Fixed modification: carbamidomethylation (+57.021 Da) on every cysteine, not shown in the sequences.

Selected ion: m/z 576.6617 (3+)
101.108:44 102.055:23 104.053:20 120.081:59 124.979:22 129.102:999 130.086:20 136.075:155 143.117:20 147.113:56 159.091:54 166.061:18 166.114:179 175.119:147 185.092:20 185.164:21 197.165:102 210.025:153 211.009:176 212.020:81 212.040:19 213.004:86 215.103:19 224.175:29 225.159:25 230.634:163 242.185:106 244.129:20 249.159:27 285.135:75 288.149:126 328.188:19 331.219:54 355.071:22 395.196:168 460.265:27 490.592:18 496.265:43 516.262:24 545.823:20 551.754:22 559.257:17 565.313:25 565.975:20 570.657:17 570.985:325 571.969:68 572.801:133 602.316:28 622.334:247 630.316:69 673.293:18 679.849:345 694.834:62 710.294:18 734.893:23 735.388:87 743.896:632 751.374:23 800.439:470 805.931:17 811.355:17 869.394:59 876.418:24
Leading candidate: KLKDVLLQ(+0.98)VDDERR
Confidence: very high
Molecular formula: C74H130N22O25 | Protein match: Myosin-9 (MYH9, P35579) | Protein positions: 1843-1856 | Protein's organism: Homo sapiens | Precursor neutral mass: 1726.963 Da
Assigned peaks: 743.896 is y12²⁺; 800.439 is y13²⁺; 679.849 is y11²⁺; 570.985 is precursor-NH3³⁺; 622.334 is y10²⁺; 166.114 is y2²⁺; 395.196 is y6²⁺; 230.634 is y3²⁺; 175.119 is y1; 572.801 is y9²⁺; 288.149 is y4²⁺; 242.185 is b2; 735.388 is y12-NH3²⁺; 331.219 is y2; 101.108 is a1; 496.265 is y12³⁺; 224.175 is b2-H2O; 460.265 is y3; 225.159 is b2-NH3; 516.262 is y8²⁺; 102.055 is immonium E; 734.893 is y12-H2O²⁺; 244.129 is int(KD); 215.103 is int(DV); 328.188 is int(DVL); 673.293 is y5-NH3; 570.657 is precursor-H2O³⁺

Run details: The sample under study is from Homo sapiens. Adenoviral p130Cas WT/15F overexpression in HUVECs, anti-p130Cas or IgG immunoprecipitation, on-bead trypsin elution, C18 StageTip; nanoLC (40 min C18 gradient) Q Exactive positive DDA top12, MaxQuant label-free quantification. Sample details: strain: HUVEC; material: endothelial cell lysate immunoprecipitate; genotype: p130Cas 15F mutant overexpression; treatment: VEGF; time: 10 min; extract: p130Cas IP; method: nanoLC-MS/MS Q Exactive, label-free DDA. Enzymatic digestion was performed using trypsin. Fragmentation type: HCD.